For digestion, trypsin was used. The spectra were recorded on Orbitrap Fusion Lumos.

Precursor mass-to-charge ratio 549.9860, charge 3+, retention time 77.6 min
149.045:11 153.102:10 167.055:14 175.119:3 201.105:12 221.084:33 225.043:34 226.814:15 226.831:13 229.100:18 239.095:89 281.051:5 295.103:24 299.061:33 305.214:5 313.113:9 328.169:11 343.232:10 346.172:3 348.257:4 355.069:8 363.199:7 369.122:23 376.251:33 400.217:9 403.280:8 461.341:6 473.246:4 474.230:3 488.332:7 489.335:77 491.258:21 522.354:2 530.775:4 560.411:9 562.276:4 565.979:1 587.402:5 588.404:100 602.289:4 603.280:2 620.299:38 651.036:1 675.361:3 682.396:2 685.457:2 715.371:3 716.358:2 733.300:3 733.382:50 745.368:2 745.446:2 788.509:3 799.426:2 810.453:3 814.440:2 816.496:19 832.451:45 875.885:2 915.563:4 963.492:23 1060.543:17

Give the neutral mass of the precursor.
1646.936 Da, where the mass equals 3 times (m/z − 1.00728).

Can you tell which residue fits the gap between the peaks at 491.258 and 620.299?
The distance between the peaks is 129.041, which fits the residue mass of glutamate (E), 129.043.

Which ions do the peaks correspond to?
y1: 175.119
y3: 363.199
y4: 491.258
y5: 620.299
y6: 733.382
y7: 832.451
y8: 963.492
y9: 1060.543
y9^2: 530.775
b1: 376.251
b2: 489.335
b3: 588.404
b4: 685.457
b5: 816.496
b6: 915.563
y3-NH3: 346.172
y4-H2O: 473.246
y4-NH3: 474.230
y5-H2O: 602.289
y6-H2O: 715.371
y6-NH3: 716.358
y7-H2O: 814.440
a1: 348.257
a2: 461.341
a3: 560.411
internal-PM-CO: 201.105
internal-PM: 229.100
internal-VPM: 328.169
whole tag: 305.214

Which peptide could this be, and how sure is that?
(+304.21)-ALVPMVIEQTSR
Posterior probability: 99%

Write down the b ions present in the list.
b1, b2, b3, b4, b5 and b6.

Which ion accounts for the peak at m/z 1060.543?
The ion observed at m/z 1060.543 is y9. It represents the last 9 residues (PMVIEQTSR), charge 1+.

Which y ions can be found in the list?
y1, y3, y4, y5, y6, y7, y8 and y9.